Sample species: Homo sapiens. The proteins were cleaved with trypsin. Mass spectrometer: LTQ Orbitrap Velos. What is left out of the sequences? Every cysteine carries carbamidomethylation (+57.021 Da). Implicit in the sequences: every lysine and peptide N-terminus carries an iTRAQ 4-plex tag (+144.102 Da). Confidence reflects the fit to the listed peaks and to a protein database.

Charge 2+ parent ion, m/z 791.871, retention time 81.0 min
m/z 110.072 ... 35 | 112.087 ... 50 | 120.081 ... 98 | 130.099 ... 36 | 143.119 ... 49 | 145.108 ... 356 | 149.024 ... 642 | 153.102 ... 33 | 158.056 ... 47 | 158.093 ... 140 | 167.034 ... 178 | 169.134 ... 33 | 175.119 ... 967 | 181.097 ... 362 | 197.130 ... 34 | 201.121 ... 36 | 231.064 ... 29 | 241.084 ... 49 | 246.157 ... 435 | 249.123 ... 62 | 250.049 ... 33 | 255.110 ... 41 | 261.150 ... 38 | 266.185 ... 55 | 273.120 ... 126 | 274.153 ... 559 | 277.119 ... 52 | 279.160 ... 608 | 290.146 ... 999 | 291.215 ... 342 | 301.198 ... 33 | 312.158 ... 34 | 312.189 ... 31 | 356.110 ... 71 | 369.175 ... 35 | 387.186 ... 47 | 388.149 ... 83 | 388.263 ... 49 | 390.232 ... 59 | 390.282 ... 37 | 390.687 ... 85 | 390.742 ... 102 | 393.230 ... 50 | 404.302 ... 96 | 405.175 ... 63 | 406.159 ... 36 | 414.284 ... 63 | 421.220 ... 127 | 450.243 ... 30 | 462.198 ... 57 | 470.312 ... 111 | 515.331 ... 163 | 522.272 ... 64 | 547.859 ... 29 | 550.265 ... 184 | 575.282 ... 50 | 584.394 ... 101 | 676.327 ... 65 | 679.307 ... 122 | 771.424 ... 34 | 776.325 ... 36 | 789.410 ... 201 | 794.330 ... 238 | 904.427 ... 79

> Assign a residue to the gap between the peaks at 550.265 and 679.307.
Peak-to-peak difference 129.042; matches glutamate (E), residue mass 129.043.

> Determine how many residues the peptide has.
Number of residues: 12.

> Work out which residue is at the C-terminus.
R = arginine.

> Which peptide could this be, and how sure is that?
EFEEDLTGIDDR
Certainty: 0.99

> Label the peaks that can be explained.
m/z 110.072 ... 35 [unknown] | 112.087 ... 50 [Imm-R-17] | 120.081 ... 98 [Imm-F] | 130.099 ... 36 [unknown] | 143.119 ... 49 [unknown] | 145.108 ... 356 [whole tag] | 149.024 ... 642 [unknown] | 153.102 ... 33 [unknown] | 158.056 ... 47 [unknown] | 158.093 ... 140 [y1-17] | 167.034 ... 178 [unknown] | 169.134 ... 33 [unknown] | 175.119 ... 967 [y1] | 181.097 ... 362 [unknown] | 197.130 ... 34 [unknown] | 201.121 ... 36 [unknown] | 231.064 ... 29 [unknown] | 241.084 ... 49 [unknown] | 246.157 ... 435 [a1] | 249.123 ... 62 [FE-28 internal] | 250.049 ... 33 [unknown] | 255.110 ... 41 [unknown] | 261.150 ... 38 [unknown] | 266.185 ... 55 [unknown] | 273.120 ... 126 [y2-17] | 274.153 ... 559 [b1] | 277.119 ... 52 [FE internal] | 279.160 ... 608 [unknown] | 290.146 ... 999 [y2] | 291.215 ... 342 [unknown] | 301.198 ... 33 [unknown] | 312.158 ... 34 [unknown] | 312.189 ... 31 [unknown] | 356.110 ... 71 [unknown] | 369.175 ... 35 [unknown] | 387.186 ... 47 [DLTG internal] | 388.149 ... 83 [y3-17] | 388.263 ... 49 [unknown] | 390.232 ... 59 [unknown] | 390.282 ... 37 [unknown] | 390.687 ... 85 [unknown] | 390.742 ... 102 [unknown] | 393.230 ... 50 [a2] | 404.302 ... 96 [unknown] | 405.175 ... 63 [y3] | 406.159 ... 36 [FEE internal] | 414.284 ... 63 [unknown] | 421.220 ... 127 [b2] | 450.243 ... 30 [unknown] | 462.198 ... 57 [unknown] | 470.312 ... 111 [unknown] | 515.331 ... 163 [unknown] | 522.272 ... 64 [a3] | 547.859 ... 29 [unknown] | 550.265 ... 184 [b3] | 575.282 ... 50 [y5] | 584.394 ... 101 [unknown] | 676.327 ... 65 [y6] | 679.307 ... 122 [b4] | 771.424 ... 34 [unknown] | 776.325 ... 36 [b5-18] | 789.410 ... 201 [y7] | 794.330 ... 238 [b5] | 904.427 ... 79 [y8]

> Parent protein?
Retinol-binding protein 1 (RBP1, P09455), residues 70 to 81.

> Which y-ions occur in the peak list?
y1, y2, y3, y5, y6, y7 and y8.

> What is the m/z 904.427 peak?
The peak at m/z 904.427 is the ion y8, which here means the last 8 residues (DLTGIDDR), charge 1+.

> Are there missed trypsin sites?
No site was missed.